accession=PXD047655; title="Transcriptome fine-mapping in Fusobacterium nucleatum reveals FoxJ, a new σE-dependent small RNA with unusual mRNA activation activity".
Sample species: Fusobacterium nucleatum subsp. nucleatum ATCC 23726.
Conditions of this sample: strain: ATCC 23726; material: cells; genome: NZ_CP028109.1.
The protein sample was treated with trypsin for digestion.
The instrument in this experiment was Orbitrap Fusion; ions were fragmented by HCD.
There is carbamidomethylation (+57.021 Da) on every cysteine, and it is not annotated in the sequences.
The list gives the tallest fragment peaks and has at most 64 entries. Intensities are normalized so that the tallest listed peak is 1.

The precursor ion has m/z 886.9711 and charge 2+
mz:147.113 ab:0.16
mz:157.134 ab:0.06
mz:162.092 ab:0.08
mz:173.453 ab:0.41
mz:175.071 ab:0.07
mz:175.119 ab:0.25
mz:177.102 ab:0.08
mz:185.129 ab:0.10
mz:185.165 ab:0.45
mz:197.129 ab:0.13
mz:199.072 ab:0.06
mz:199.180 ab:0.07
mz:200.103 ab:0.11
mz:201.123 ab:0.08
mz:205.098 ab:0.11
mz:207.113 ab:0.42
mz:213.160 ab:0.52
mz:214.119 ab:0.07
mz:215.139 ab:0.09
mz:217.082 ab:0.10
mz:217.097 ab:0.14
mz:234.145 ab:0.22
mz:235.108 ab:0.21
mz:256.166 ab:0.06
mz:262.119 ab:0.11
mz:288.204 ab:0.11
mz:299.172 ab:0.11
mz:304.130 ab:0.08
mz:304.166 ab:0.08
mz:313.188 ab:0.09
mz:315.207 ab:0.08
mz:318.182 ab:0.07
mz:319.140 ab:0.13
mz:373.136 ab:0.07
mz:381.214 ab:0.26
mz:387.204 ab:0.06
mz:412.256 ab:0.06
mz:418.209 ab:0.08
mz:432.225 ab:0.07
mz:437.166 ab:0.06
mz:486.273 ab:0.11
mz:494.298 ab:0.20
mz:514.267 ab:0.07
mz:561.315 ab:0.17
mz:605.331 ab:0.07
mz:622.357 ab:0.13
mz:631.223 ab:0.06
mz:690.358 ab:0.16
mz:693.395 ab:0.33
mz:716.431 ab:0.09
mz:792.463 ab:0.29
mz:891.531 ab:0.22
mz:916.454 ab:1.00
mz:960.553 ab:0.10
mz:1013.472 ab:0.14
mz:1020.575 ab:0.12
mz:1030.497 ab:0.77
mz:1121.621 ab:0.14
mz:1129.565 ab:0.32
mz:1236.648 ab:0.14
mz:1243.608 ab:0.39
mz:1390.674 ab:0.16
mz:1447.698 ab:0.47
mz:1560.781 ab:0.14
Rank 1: VLIGFNVNPEETWVR, 99%
Mods: none | Formula: C82H125N21O23 | Theoretical neutral mass: 1771.9257 Da | Precursor mass error: +1.1 ppm | Share of listed intensity explained: 50% | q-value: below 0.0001 | Protein match: Periplasmic binding protein (HMPREF0397_1258, D5RDH3) | Location: 284-298 | Organism: Fusobacterium nucleatum | Measured neutral mass: 1771.928 Da | Residues the ladder does not order: V1-L2, P9-E10, T12-V14
What each peak is: 175.12 -> y1, 177.10 -> internal GF-CO, 185.17 -> a2, 205.10 -> internal GF, 213.16 -> b2, 214.12 -> internal NV, 262.12 -> internal FN, 318.18 -> internal IGF, 319.14 -> internal GFN, 387.20 -> internal TWV, 418.21 -> internal GFNV, 432.23 -> internal IGFN, 561.32 -> y4, 690.36 -> y5, 916.45 -> y7, 1013.47 -> y8-NH3, 1030.50 -> y8, 1129.57 -> y9, 1243.61 -> y10, 1390.67 -> y11, 1447.70 -> y12, 1560.78 -> y13
Likely co-fragmented peptide: FSSDTDTEVVAQLFSK (2+), giving 147.11 -> y1, 234.15 -> y2, 235.11 -> b2, 381.21 -> y3, 437.17 -> b4, 494.30 -> y4, 622.36 -> y5, 693.40 -> y6, 792.46 -> y7, 891.53 -> y8, 1020.58 -> y9, 1121.62 -> y10, 1236.65 -> y11